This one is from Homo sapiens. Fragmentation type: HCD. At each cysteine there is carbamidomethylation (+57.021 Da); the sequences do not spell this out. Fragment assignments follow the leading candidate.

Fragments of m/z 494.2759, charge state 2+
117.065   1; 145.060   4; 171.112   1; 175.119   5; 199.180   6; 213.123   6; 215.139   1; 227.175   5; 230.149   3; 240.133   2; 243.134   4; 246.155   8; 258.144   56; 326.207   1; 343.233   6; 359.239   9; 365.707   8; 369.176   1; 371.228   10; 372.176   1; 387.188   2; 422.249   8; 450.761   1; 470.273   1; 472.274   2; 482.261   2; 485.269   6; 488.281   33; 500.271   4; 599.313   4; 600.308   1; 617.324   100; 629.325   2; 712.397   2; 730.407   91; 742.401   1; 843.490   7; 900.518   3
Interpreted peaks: 175.119 -> y1, 246.155 -> y2, 359.239 -> y3, 488.281 -> y4, 617.324 -> y5, 730.407 -> y6, 365.707 -> y6^2, 843.490 -> y7, 422.249 -> y7^2, 900.518 -> y8, 450.761 -> y8^2, 145.060 -> b2, 258.144 -> b3, 371.228 -> b4, 500.271 -> b5, 742.401 -> b7, 470.273 -> y4-18, 599.313 -> y5-18, 712.397 -> y6-18, 240.133 -> b3-18, 482.261 -> b5-18, 117.065 -> a2, 230.149 -> a3, 343.233 -> a4, 472.274 -> a5, 485.269 -> precursor-18^2, 171.112 -> int GL, 199.180 -> int LL-28, 215.139 -> int LE-28, 227.175 -> int LL, 243.134 -> int LE, 372.176 -> int LEE
Peptide call: SGLLEELAR (high, 99%)
Formula: C42H74N12O15 | Precursor mass error: -2.4 ppm | From protein: ATP-dependent 6-phosphofructokinase, platelet type (PFKP, Q01813) | Location: 142-150